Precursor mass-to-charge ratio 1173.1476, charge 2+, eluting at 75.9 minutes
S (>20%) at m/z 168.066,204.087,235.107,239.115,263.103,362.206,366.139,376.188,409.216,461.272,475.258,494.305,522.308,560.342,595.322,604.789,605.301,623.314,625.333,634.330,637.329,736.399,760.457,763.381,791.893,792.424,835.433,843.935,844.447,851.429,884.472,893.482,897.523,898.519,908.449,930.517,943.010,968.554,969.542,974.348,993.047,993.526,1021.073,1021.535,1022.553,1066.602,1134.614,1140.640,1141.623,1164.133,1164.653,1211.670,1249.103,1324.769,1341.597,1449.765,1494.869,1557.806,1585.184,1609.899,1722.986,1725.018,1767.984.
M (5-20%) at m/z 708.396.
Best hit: VDLGTHIDGLIATAAHTVVVGASK [firm, 99%]
Monoisotopic mass: 2344.2751 Da
Mass error: +2.4 ppm
Explained intensity: 62%
Cleavages seen: 16 of 23
Observed mass: 2344.281 Da
Labelled peaks: 362.206 = y4, 736.399 = b7, 623.314 = b6, 1134.614 = b11, 1609.899 = y17, 1164.653 = parent-NH3²⁺, 461.272 = y5, 560.342 = y6, 851.429 = b8, 943.010 = b19²⁺, 1021.535 = b10, 1494.869 = y16, 1211.670 = y13, 893.482 = b18²⁺, 1022.553 = y11-NH3, 595.322 = a6, 884.472 = b18-H2O²⁺, 1722.986 = y18, 1324.769 = y14, 898.519 = y9 M+1, 897.523 = y9, 843.935 = b17²⁺, 1164.133 = parent-H2O²⁺, 760.457 = y8, 930.517 = y19²⁺, 605.301 = b6-H2O, 908.449 = b9, 968.554 = y10, 1140.640 = y12, 1021.073 = b21²⁺, 239.115 = internal TH

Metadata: Protease for the digest: trypsin. Frag. method: HCD.